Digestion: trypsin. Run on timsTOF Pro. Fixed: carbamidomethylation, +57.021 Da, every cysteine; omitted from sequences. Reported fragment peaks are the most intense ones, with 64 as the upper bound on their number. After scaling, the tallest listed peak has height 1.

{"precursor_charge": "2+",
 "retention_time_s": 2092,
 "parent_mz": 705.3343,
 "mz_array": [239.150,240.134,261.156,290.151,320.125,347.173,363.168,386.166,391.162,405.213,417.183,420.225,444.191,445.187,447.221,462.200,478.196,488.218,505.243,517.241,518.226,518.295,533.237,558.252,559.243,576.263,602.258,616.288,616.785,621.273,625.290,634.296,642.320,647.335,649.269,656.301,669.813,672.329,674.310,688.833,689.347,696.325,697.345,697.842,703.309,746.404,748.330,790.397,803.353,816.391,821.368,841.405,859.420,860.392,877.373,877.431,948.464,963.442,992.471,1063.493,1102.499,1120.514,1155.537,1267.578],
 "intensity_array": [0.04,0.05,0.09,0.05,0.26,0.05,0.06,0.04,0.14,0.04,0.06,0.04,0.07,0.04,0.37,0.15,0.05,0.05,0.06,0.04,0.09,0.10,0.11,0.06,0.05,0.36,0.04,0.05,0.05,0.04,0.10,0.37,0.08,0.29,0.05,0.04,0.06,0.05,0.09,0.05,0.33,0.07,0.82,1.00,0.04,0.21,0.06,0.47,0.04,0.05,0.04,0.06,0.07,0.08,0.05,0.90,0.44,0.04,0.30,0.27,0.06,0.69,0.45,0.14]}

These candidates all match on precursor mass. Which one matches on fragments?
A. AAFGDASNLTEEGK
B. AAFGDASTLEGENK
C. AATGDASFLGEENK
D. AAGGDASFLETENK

Choice B (AAFGDASTLEGENK).

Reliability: confident
Peak assignments: 877.431 [y8], 1120.514 [y11], 790.397 [y7], 948.464 [y9], 634.296 [y12(2+)], 447.221 [y4], 576.263 [y5], 689.347 [y6], 1063.493 [y10], 320.125 [int(FGD)], 462.200 [b5], 1267.578 [y12], 391.162 [int(AFGD)], 533.237 [b6], 625.290 [y12-H2O(2+)], 261.156 [y2], 696.325 [precursor-H2O(2+)], 444.191 [b5-H2O], 859.420 [y8-H2O], 505.243 [a6], 669.813 [y13(2+)], 1102.499 [y11-H2O], 558.252 [y5-H2O], 816.391 [b9-H2O], 290.151 [b3], 559.243 [y5-NH3], 347.173 [b4], 703.309 [b8-H2O], 963.442 [b10], 602.258 [b7-H2O]